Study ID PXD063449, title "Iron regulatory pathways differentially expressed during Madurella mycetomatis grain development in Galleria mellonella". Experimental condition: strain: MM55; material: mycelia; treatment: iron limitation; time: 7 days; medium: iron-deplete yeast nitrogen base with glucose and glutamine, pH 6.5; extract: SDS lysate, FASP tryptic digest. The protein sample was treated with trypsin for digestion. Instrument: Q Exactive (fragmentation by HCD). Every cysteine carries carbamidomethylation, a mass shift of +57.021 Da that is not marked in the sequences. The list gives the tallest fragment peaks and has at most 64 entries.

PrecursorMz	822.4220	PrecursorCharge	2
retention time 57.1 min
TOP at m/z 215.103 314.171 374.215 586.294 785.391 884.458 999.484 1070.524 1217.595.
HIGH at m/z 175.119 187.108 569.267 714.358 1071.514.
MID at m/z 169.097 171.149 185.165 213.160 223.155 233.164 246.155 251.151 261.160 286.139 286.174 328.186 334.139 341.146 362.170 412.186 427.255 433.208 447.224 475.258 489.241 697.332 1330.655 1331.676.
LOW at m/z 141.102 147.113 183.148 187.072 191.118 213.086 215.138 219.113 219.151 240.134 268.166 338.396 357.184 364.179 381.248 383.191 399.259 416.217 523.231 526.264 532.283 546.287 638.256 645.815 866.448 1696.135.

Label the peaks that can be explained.
175.119 = y1, 246.155 = y2, 374.215 = y3, 489.241 = y4, 586.294 = y5, 714.358 = y6, 785.391 = y7, 884.458 = y8, 999.484 = y9, 1070.524 = y10, 1217.595 = y11, 215.103 = b2, 314.171 = b3, 427.255 = b4, 357.184 = y3-NH3, 569.267 = y5-NH3, 697.332 = y6-NH3, 866.448 = y8-H2O, 187.108 = a2, 286.174 = a3, 399.259 = a4, 185.165 = VI-CO internal, 187.072 = AD internal, 191.118 = FA-CO internal, 213.086 = PD internal, 213.160 = VI internal, 219.113 = FA internal, 233.164 = IF-CO internal, 261.160 = IF internal, 286.139 = ADV internal, 328.186 = DVI internal, 334.139 = FAD internal, 341.146 = QPD internal, 412.186 = AQPD internal, 433.208 = FADV internal, 447.224 = IFAD internal, 475.258 = DVIF internal

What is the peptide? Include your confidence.
VDVIFADVAQPDQAR
ID confidence: 99%
Next best: none